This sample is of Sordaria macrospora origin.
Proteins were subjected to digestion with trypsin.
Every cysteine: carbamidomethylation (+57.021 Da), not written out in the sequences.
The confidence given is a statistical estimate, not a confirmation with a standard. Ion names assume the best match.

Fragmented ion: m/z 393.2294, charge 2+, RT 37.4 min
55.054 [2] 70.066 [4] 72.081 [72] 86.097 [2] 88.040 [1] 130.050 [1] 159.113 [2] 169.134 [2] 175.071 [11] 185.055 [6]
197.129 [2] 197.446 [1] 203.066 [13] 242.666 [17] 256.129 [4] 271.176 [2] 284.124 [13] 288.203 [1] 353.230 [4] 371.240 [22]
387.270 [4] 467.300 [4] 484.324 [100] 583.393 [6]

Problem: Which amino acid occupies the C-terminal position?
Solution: L/I, that is, leucine or isoleucine.

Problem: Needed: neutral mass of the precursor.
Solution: 784.444 Da = 2 × (m/z − 1.00728).

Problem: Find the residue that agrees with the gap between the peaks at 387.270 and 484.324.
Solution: Peak-to-peak difference 97.054; matches proline (P), residue mass 97.053.

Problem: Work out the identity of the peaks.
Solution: 484.324 y4; 72.081 imm(V); 242.666 y4^2+; 203.066 b2; 284.124 b3-H2O; 175.071 a2; 583.393 y5; 185.055 b2-H2O; 387.270 y3; 70.066 imm(P); 467.300 y4-NH3; 353.230 internal PVR; 169.134 internal VP-CO; 86.097 imm(L/I); 197.129 internal VP; 271.176 y2-NH3; 88.040 a1; 288.203 y2

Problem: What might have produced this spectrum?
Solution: DSVPVRI (0.99)

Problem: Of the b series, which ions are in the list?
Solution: b2.

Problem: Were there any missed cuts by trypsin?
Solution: 1 found, after R6.

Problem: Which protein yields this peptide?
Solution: D-lactate dehydrogenase (SMACR_01464, A0A8S8ZUD3), residues 355 to 361.